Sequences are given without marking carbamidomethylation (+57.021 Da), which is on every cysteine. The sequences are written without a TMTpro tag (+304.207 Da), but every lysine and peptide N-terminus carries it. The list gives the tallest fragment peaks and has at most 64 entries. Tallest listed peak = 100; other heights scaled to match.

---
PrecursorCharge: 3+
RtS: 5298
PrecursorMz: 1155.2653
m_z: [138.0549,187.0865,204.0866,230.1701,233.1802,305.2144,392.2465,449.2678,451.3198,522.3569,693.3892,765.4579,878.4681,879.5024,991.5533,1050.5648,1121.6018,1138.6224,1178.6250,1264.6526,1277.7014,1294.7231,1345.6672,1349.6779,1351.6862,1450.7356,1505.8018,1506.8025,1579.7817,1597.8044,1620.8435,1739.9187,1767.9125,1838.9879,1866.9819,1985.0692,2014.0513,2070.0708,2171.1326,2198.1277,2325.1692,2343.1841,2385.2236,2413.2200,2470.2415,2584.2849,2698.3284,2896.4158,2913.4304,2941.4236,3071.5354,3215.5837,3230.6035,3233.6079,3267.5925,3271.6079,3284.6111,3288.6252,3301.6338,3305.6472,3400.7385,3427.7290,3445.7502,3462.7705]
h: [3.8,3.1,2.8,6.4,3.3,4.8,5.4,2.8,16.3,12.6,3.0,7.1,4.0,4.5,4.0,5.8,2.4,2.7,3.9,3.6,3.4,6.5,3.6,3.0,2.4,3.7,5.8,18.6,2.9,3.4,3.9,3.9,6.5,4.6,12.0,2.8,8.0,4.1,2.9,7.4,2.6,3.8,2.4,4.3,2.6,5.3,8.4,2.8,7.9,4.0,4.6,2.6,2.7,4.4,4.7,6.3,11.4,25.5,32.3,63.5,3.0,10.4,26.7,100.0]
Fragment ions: nothing assigned
Peptide: not identified
Observed mass: 3462.774 Da

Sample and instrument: Sample organism: Rattus norvegicus. Experimental condition: material: hippocampus; time: young adult (8 weeks old at start); tmt mix: ethanol gavage and water gavage rats; fraction: 22. Proteins were digested with trypsin. The peptides were measured on Q Exactive HF.